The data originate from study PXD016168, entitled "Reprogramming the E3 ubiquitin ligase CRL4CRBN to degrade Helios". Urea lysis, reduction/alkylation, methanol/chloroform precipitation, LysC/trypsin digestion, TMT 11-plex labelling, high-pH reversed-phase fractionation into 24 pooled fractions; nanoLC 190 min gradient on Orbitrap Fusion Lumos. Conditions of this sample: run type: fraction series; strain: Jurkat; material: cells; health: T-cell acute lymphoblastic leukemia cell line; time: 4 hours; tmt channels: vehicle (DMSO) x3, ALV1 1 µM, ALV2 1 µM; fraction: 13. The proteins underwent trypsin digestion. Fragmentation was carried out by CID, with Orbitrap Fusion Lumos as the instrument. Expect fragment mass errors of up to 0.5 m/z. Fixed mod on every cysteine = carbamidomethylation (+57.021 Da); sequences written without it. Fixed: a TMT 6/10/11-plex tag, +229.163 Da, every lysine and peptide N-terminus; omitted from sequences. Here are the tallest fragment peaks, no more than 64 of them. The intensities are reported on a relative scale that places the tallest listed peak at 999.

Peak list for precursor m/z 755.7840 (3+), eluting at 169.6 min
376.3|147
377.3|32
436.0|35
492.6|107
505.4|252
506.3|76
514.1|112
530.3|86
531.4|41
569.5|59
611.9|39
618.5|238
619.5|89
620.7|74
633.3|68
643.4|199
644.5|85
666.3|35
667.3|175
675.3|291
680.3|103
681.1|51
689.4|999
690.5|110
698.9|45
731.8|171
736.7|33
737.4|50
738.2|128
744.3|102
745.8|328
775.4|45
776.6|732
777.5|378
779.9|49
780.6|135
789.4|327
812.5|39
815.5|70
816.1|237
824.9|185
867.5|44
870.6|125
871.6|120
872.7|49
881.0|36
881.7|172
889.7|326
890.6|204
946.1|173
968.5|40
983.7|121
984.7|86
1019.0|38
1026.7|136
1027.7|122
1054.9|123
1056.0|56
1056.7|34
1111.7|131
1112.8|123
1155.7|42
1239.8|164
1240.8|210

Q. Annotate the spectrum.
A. y1 at 376.3; y1 M+1 at 377.3; y2 at 505.4; y2 M+1 at 506.3; y7++ at 514.1; b3 at 530.3; b3 M+1 at 531.4; y3 at 618.5; y3 M+1 at 619.5; b4 at 643.4; b4 M+1 at 644.5; y4 or b10++ at 689.4; b11++ at 745.8; y5 at 776.6; y5 M+1 at 777.5; b12++ at 789.4; b13-H2O++ at 815.5; b13++ at 824.9; b6 at 870.6; b14++ at 881.0; y6 at 889.7; y6 M+1 at 890.6; b7 at 983.7; b7 M+1 at 984.7; y7 at 1026.7; b8 at 1111.7; b9 at 1239.8

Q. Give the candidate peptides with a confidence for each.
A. TAQILNLQQHLSALEK - 0.99

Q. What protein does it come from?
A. Structural maintenance of chromosomes protein 6 (SMC6, Q96SB8), residues 679 to 694.

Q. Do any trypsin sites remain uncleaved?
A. There are none.

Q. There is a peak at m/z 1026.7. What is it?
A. Assignment for m/z 1026.7: y7, i.e. the last 7 residues (HLSALEK), charge 1+.

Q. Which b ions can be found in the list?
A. b3, b4, b6, b7, b8, b9, b11, b12, b13 and b14.